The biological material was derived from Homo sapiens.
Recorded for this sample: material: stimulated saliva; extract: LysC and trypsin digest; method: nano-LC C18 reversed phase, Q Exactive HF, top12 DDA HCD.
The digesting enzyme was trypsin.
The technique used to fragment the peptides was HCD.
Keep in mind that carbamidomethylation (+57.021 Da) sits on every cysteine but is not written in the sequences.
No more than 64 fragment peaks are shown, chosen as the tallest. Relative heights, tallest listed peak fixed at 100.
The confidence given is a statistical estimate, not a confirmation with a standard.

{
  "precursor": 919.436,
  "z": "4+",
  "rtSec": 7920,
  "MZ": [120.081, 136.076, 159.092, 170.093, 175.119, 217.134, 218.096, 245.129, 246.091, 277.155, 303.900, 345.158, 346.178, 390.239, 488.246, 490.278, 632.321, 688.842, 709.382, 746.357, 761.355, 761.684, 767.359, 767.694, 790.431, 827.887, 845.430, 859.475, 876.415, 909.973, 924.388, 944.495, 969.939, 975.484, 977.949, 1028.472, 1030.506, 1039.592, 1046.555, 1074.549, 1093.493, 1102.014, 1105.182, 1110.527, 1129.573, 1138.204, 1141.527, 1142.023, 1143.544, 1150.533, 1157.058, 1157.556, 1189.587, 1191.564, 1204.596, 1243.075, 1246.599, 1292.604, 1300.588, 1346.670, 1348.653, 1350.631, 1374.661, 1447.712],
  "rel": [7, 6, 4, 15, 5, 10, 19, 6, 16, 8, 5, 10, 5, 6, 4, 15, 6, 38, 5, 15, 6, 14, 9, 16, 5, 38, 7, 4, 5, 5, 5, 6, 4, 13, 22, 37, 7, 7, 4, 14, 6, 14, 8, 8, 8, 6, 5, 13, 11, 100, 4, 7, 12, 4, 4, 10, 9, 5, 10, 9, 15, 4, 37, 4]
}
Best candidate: NMVNFRNVVDGQPFTNWYDNGSNQVAFGRGNR via the M+1 peak (prob. 90%)
Modified residues: none
Theoretical neutral mass: 3672.7029 Da
Precursor neutral mass: 3673.715 Da (M+1 peak)
Order taken from the database: N1-M2, N4-N7, N16-W17, N20-N31
Marked peaks: 120.081: imm(F) | 136.076: imm(Y) | 159.092: imm(W) | 175.119: y(1) | 217.134: int PF-CO | 218.096: a(2) | 245.129: int PF | 246.091: b(2) | 345.158: b(3) | 346.178: int PFT | 488.246: b(8)++ | 688.842: y(13)++ | 746.357: y(14)++ | 767.359: y(20)+++ | 767.694: y(20)+++ 13C | 827.887: y(15)++ | 876.415: b(7) | 975.484: b(8) | 977.949: y(17)++ | 1028.472: y(18)++ | 1046.555: a(9) | 1074.549: b(9) | 1093.493: y(19)-NH3++ | 1102.014: y(19)++ | 1110.527: y(29)+++ | 1141.527: y(20)-H2O++ | 1142.023: y(20)-NH3++ | 1143.544: y(30)+++ | 1150.533: y(20)++ | 1189.587: b(10) | 1243.075: y(22)++ | 1246.599: b(11) | 1300.588: y(23)++ | 1346.670: a(12) | 1374.661: b(12)